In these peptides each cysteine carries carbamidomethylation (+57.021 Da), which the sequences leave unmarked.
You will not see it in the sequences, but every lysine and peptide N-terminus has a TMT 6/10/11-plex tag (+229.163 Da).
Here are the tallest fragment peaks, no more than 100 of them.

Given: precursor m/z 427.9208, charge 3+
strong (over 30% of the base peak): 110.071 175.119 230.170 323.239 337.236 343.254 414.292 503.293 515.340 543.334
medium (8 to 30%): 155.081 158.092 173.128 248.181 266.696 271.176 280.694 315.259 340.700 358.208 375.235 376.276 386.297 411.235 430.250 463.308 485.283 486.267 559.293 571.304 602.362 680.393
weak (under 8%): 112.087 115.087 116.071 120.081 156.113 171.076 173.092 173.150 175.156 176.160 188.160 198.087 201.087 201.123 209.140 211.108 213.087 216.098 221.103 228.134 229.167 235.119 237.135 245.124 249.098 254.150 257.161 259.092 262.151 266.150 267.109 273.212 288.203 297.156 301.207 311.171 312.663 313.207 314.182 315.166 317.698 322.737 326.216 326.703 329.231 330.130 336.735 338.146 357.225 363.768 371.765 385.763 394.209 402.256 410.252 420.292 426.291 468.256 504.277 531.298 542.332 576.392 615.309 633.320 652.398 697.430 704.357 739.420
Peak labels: 175.119: y1; 288.203: y2; 375.235: y3; 503.293: y4; 602.362: y5; 739.420: y6; 343.254: b1; 414.292: b2; 543.334: b3; 680.393: b4; 340.700: b4^2+; 158.092: y1-NH3; 271.176: y2-NH3; 357.225: y3-H2O; 358.208: y3-NH3; 485.283: y4-H2O; 486.267: y4-NH3; 315.259: a1; 386.297: a2; 515.340: a3; 652.398: a4; 173.092: int(AE-CO); 173.128: int(SL-CO); 198.087: int(QS-H2O); 201.087: int(AE); 201.123: int(SL); 209.140: int(HV-CO); 216.098: int(QS); 228.134: int(VQ); 237.135: int(HV); 249.098: int(EH-H2O); 267.109: int(EH); 297.156: int(VQS-H2O); 315.166: int(VQS); 338.146: int(AEH); 110.071: Imm-H; 112.087: Imm-R-NH3; 230.170: whole tag
Call: LAEHVQSLR
Conf.: 0.99
Next best: -
PTMs: only the fixed ones
Molecular formula: C53[13C]4H97N16[15N]O16
Calculated mass: 1280.7404 Da
Precursor mass error: +0.2 ppm
Matched intensity: 56%
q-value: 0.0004
From protein: Myosin phosphatase Rho-interacting protein (MPRIP, A0A8D2A1B4)
Species: Sus scrofa
Precursor neutral mass: 1280.741 Da

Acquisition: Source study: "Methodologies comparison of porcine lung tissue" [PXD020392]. The sample derives from Sus scrofa domesticus. The peptides come from proteins digested with trypsin. Spectra were recorded on Orbitrap Fusion Lumos using HCD fragmentation.